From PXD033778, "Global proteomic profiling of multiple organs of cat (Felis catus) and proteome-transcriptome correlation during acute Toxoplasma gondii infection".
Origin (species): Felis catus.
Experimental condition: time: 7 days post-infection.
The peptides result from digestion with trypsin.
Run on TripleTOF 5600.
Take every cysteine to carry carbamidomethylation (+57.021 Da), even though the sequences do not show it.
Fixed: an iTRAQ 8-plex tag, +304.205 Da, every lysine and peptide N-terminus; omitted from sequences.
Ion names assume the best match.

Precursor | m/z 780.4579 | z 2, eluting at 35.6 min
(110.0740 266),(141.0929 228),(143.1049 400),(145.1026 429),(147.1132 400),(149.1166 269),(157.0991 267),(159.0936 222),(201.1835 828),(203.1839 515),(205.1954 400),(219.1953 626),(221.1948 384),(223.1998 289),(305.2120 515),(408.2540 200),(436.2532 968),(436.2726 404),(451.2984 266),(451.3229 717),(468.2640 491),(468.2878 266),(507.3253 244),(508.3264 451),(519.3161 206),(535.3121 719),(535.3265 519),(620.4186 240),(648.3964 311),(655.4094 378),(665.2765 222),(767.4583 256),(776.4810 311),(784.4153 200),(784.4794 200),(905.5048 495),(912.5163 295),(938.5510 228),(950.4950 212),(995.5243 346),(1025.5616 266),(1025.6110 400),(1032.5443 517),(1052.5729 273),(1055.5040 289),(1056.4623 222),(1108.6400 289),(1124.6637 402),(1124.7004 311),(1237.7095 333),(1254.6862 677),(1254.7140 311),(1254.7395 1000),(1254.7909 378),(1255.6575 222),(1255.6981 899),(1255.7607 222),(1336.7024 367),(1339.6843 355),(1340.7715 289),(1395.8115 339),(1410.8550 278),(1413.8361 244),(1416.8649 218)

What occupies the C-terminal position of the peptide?
Lysine, i.e. K.

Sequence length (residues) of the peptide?
Residues: 8.

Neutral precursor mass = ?
1558.901 Da, calculated as (m/z − 1.00728) × 2.

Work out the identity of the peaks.
451.3229 (y1 +K) | 655.4094 (y3 +FG) | 912.5163 (y5 +QE) | 1025.6110 (y6 +L) | 1124.6637 (y7 +V) | 436.2532 (b1 +M) | 535.3265 (b2 +V) | 648.3964 (b3 +L) | 905.5048 (b5 +QE) | 1052.5729 (b6 +F) | 408.2540 (a1) | 507.3253 (a2) | 620.4186 (a3) | 305.2120 (intact tag)

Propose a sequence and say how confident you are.
MVLQEFGK
Match confidence: confident
Alternative assignments: none found

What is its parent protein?
Dehydrogenase/reductase 7 (DHRS7, A0ABI7ZCS0), residues 124 to 131.